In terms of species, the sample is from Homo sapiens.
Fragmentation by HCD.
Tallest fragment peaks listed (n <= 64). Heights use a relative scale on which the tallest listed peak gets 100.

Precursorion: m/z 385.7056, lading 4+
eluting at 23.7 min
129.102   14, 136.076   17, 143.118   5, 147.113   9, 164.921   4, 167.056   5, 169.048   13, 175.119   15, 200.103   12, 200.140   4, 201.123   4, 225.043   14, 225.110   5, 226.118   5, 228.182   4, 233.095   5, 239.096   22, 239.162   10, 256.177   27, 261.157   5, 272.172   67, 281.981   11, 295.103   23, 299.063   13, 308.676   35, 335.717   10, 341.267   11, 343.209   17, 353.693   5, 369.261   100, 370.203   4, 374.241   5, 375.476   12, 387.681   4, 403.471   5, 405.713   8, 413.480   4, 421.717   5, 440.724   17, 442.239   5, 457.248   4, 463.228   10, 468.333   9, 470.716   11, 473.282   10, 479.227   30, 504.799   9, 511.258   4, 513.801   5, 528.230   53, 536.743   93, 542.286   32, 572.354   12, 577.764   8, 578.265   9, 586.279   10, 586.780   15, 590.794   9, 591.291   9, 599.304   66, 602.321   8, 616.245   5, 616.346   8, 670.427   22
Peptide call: RVLVDDRNDNAPR
Reliability: near certain
Chemical formula: C62H106N24O22 | Calculated monoisotopic mass: 1538.7914 Da | Explained intensity: 58% | Protein match: Protocadherin gamma-B4 (PCDHGB4, Q9UN71) | Precursor neutral mass: 1538.793 Da
Peak assignments: 175.119 = y1; 272.172 = y2; 343.209 = y3; 457.248 = y4; 421.717 = y7++; 479.227 = y8++; 536.743 = y9++; 586.279 = y10++; 256.177 = b2; 369.261 = b3; 468.333 = b4; 542.286 = b9++; 599.304 = b10++; 470.716 = y8-NH3++; 528.230 = y9-NH3++; 577.764 = y10-NH3++; 590.794 = b10-NH3++; 228.182 = a2; 341.267 = a3; 578.265 = y10-NH3++ M+1; 591.291 = b10-NH3++ M+1